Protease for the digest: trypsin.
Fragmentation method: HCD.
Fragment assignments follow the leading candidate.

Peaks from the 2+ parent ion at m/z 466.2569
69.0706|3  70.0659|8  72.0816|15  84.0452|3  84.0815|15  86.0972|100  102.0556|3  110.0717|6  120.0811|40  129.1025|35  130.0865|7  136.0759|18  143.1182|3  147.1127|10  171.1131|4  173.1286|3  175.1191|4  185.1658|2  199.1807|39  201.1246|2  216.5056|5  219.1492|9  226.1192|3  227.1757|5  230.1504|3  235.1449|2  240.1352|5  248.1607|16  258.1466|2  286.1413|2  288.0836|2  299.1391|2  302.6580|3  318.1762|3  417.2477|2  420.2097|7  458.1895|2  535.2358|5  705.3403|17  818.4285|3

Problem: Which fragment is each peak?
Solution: 86.0972 (immonium L/I); 199.1807 (a2); 129.1025 (y1-H2O); 705.3403 (y7); 248.1607 (y2); 84.0815 (immonium K-NH3); 147.1127 (y1); 130.0865 (y1-NH3); 420.2097 (y4); 227.1757 (b2); 535.2358 (y5); 171.1131 (IG internal); 230.1504 (y2-H2O); 143.1182 (IG-CO internal); 818.4285 (y8); 286.1413 (GLD internal); 288.0836 (DGD internal)

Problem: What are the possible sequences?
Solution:
#1 IIGLDGDTK | secure

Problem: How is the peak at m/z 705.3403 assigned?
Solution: m/z 705.3403 is assigned as y7, that is, the last 7 residues (GLDGDTK), charge 1+.

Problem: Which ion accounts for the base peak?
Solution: Peak m/z 86.0972 -> immonium L/I: the immonium ion of leucine or isoleucine.

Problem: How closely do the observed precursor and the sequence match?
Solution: The mass error is -3.2 ppm, as the calculated m/z is 466.2584.

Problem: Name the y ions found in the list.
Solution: y1, y2, y4, y5, y7 and y8.